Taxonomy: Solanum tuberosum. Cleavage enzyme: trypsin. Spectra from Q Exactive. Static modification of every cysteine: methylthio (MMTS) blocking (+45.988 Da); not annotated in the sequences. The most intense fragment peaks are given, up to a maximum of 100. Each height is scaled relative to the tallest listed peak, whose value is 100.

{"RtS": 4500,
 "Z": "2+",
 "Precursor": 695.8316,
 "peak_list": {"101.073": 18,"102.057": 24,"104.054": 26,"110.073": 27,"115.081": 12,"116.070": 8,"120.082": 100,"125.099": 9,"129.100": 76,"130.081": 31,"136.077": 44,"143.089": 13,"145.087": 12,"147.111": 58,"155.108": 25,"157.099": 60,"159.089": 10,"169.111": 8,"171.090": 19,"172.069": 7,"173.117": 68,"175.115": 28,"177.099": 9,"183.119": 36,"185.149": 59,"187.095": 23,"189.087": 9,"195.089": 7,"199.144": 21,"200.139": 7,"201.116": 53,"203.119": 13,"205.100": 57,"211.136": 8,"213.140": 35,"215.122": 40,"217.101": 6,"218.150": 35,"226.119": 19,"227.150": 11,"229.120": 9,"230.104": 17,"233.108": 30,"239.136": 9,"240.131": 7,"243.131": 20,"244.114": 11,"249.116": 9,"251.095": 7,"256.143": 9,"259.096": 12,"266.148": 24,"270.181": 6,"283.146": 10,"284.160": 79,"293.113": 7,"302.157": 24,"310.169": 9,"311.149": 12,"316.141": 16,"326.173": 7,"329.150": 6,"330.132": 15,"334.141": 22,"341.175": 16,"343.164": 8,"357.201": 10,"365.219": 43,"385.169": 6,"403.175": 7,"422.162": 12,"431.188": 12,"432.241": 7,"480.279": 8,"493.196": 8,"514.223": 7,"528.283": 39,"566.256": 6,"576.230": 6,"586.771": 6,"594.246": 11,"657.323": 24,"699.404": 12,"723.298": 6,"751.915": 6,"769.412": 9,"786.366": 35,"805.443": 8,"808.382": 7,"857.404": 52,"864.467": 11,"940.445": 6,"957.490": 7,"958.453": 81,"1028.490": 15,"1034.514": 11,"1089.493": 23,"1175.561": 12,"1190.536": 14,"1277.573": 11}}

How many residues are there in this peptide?
Residues: 12.

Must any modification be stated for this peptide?
No, there is none to report.

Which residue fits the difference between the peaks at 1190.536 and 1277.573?
Observed difference: 87.037. Matching residue: serine (S). Residue mass: 87.032.

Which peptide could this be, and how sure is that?
1) LSTMTAEEYFAK	high

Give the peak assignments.
120.082  immonium F
958.453  y8
284.160  b3-H2O
147.111  y1
857.404  y7
136.077  immonium Y
365.219  y3
528.283  y4
786.366  y6
218.150  y2
104.054  immonium M
657.323  y5
102.057  immonium E
1089.493  y9
334.141  TMT internal
330.132  AEE internal
1190.536  y10
1277.573  y11
493.196  AEEY internal
200.139  y2-H2O
940.445  y8-H2O
586.771  y10-H2O++

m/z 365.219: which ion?
m/z 365.219 = y3; the last 3 residues (FAK), charge 1+.

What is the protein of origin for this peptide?
ATP synthase subunit d, mitochondrial (KY290_009419, A0ABQ7WBC8), residues 164 to 175; it is shared, with other genes numbering 1.